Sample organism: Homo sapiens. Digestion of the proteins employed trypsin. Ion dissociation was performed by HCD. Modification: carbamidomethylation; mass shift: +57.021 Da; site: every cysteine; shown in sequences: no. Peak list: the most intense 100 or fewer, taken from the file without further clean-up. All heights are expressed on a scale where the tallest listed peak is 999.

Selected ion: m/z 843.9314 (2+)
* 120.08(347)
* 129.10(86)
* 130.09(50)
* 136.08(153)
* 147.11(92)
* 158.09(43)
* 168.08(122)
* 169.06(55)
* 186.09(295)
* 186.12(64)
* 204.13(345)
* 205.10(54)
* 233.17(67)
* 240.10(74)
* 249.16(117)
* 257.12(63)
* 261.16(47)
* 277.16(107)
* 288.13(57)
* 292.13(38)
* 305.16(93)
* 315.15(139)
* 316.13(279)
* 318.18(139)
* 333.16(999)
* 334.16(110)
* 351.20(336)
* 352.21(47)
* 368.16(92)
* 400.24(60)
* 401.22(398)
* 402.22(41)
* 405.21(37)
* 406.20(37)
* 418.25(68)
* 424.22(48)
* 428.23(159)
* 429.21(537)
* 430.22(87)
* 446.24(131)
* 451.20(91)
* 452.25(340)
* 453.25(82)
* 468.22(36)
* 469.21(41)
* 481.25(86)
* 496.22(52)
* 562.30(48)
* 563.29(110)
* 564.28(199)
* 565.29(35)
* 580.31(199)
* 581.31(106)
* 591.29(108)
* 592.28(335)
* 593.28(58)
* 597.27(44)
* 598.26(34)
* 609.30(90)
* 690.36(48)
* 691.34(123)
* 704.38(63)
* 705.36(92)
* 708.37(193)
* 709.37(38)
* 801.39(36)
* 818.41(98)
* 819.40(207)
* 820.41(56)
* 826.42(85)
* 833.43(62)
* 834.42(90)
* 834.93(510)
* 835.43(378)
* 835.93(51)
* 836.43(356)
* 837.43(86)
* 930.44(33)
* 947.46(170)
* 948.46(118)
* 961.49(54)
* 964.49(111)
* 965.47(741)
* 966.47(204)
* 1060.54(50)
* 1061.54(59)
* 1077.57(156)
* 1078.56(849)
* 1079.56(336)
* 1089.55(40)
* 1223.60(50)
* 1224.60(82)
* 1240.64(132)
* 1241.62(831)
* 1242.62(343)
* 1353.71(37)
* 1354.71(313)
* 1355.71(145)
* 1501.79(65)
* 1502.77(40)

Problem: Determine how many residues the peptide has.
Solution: 14 residues long.

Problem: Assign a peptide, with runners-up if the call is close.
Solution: QGFLYLQ(+0.98)QQQTFGK
Posterior probability: 0.99
Competing matches: none

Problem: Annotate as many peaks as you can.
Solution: 120.08 = Imm-F, 129.10 = y1-H2O, 130.09 = y1-NH3, 136.08 = Imm-Y, 147.11 = y1, 158.09 = a2, 168.08 = b2-H2O, 169.06 = b2-NH3, 186.09 = b2, 186.12 = y2-H2O, 204.13 = y2, 205.10 = internal GF, 233.17 = internal FL-CO, 249.16 = internal LY-CO, 257.12 = internal QQ, 261.16 = internal FL, 277.16 = internal LY, 305.16 = a3, 315.15 = b3-H2O, 316.13 = b3-NH3, 318.18 = internal GFL, 333.16 = b3, 334.16 = b3 isotope, 351.20 = y3, 352.21 = y3 isotope, 406.20 = internal YLQ(+0.98), 418.25 = a4, 424.22 = internal FLY, 428.23 = b4-H2O, 429.21 = b4-NH3, 430.22 = b4-NH3 isotope, 446.24 = b4, 452.25 = y4, 453.25 = y4 isotope, 481.25 = internal GFLY, 562.30 = y5-H2O, 563.29 = y5-NH3, 580.31 = y5, 581.31 = a5, 591.29 = b5-H2O, 592.28 = b5-NH3, 593.28 = b5-NH3 isotope, 609.30 = b5, 690.36 = y6-H2O, 691.34 = y6-NH3, 704.38 = b6-H2O, 705.36 = b6-NH3, 708.37 = y6, 709.37 = y6 isotope, 818.41 = y7-H2O, 819.40 = y7-NH3, 820.41 = y7-NH3 isotope, 833.43 = b7-H2O, 834.93 = prec-H2O^2+, 835.43 = prec-H2O^2+ isotope, 835.93 = prec-H2O^2+ 2nd isotope, 947.46 = y8-H2O, 948.46 = y8-H2O isotope, 961.49 = b8-H2O, 965.47 = y8, 966.47 = y8 isotope, 1060.54 = y9-H2O, 1061.54 = y9-H2O isotope, 1078.56 = y9, 1079.56 = y9 isotope, 1089.55 = b9-H2O, 1223.60 = y10-H2O, 1224.60 = y10-NH3, 1241.62 = y10, 1242.62 = y10 isotope, 1354.71 = y11, 1355.71 = y11 isotope, 1501.79 = y12

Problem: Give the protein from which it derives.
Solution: Docking protein 2 (DOK2, O60496), residues 8 to 21.

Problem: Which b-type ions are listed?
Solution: b2, b3, b4 and b5.